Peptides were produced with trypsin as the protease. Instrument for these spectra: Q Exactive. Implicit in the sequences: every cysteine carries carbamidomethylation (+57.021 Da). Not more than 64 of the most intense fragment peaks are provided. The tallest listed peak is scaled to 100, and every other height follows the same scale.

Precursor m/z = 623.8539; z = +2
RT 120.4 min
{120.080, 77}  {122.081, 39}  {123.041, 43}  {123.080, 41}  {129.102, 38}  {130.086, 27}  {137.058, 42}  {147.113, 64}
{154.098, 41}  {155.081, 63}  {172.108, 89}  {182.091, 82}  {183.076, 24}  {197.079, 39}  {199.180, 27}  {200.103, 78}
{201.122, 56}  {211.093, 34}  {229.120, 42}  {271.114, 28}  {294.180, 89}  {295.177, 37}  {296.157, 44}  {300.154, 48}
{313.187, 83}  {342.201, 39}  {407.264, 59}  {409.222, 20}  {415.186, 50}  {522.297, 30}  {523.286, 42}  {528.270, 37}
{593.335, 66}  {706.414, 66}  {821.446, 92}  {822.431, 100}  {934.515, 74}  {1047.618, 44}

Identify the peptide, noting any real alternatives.
1. QALLDIADLFK (99%)

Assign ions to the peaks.
120.08 = immonium F, 129.10 = y1-H2O, 130.09 = y1-NH3, 147.11 = y1, 172.11 = a2, 182.09 = b2-H2O, 183.08 = b2-NH3, 200.10 = b2, 201.12 = int(LD-CO), 229.12 = int(LD), 294.18 = y2, 295.18 = b3-H2O, 296.16 = b3-NH3, 300.15 = int(DIA), 313.19 = b3, 342.20 = int(LLD), 407.26 = y3, 522.30 = y4, 523.29 = b5-H2O, 593.34 = y5, 706.41 = y6, 821.45 = y7, 822.43 = b8-H2O, 934.52 = y8, 1047.62 = y9

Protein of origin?
Carnitine O-palmitoyltransferase 1, muscle isoform (Cpt1b, Q63704), residues 756 to 766.

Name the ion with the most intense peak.
The ion b8-H2O accounts for m/z 822.431: the first 8 residues (QALLDIAD), charge 1+ after loss of water.

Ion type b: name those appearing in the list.
b2 and b3.